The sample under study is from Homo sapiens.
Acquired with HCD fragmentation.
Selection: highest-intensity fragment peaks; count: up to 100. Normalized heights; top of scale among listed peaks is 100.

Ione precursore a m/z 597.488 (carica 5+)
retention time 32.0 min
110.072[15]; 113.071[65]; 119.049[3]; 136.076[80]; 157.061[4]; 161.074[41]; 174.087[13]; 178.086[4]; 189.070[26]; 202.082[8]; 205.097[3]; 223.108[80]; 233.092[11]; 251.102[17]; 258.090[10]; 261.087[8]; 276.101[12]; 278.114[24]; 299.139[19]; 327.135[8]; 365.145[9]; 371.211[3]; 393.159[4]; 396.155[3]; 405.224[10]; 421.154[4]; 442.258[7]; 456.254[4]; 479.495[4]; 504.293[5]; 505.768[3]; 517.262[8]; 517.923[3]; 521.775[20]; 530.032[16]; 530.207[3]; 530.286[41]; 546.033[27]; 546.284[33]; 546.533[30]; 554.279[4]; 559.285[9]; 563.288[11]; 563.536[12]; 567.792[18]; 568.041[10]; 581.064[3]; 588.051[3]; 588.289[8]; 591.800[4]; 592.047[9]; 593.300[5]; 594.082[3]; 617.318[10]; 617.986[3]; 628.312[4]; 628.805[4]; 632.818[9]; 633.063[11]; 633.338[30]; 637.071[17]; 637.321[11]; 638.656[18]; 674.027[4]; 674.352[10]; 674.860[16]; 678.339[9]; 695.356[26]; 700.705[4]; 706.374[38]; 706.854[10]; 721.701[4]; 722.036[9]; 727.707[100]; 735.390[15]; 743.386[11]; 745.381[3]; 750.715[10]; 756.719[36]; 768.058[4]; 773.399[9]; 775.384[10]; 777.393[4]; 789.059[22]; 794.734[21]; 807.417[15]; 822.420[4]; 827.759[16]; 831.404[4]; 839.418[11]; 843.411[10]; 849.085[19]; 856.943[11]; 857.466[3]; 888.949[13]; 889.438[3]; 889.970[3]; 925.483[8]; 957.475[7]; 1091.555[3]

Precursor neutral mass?
Applying (m/z − 1.00728) × 5 yields 2982.404 Da.

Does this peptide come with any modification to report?
The answer is yes: oxidation on M15.

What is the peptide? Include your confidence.
1. GMSYYNSPGLHVQHM[Oxidation]GTSHGITRPSPR [99%]

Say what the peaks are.
y4 at 456.254, y8 2+ at 442.258, y12 2+ at 633.338, y13 2+ at 706.854, y14 2+ at 775.384, y14 3+ at 517.262, y15 2+ at 839.418, y16 2+ at 888.949, y17 2+ at 957.475, y17 3+ at 638.656, y19 3+ at 695.356, y20 3+ at 727.707, y21 3+ at 756.719, y22 3+ at 794.734, y23 3+ at 849.085, b2 at 189.070, b3 at 276.101, y13-CH4SO 2+ at 674.860, y14-CH4SO 2+ at 743.386, y15-CH4SO 2+ at 807.417, y17-CH4SO 2+ at 925.483, b3-H2O at 258.090, b4-H2O at 421.154, a2 at 161.074, p-NH3 5+ at 594.082, int. YNS at 365.145, int. PGLH at 405.224, int. PGLHV at 504.293, immonium H at 110.072, immonium Y at 136.076

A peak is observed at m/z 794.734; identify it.
Ion: y22 3+. m/z: 794.734. Corresponds to the last 22 residues (NSPGLHVQHMGTSHGITRPSPR), charge 3+.

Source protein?
Coiled-coil domain-containing protein 6 (CCDC6, Q16204), residues 389 to 415.